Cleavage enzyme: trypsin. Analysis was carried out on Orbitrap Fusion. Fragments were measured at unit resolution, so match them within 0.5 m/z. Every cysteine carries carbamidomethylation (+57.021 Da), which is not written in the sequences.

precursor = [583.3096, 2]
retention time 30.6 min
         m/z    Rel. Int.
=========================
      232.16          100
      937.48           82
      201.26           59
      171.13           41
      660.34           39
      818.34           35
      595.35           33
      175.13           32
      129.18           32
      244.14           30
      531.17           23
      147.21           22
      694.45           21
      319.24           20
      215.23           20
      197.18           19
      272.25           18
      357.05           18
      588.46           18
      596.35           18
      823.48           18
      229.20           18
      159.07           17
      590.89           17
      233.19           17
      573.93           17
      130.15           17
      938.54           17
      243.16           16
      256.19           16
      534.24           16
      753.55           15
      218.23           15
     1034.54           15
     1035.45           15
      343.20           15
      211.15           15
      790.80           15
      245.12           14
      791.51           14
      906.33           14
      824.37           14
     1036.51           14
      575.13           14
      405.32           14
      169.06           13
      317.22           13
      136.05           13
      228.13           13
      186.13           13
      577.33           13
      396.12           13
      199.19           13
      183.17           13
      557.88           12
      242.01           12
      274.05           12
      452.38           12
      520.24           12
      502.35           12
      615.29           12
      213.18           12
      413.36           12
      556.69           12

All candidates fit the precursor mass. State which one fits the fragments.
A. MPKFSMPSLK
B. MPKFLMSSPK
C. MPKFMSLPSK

Answer A: MPKFSMPSLK. b and y ions matched to peaks: 9 for A, 7 for B and 7 for C.

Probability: 95%
Matched peaks:
  937.48 y8
  201.26 a2
  129.18 y1-H2O
  147.21 y1
  357.05 b3
  229.20 b2
  938.54 y8 isotope
  243.16 y2-NH3
  1034.54 y9
  211.15 b2-H2O
  906.33 b8
  405.32 y7++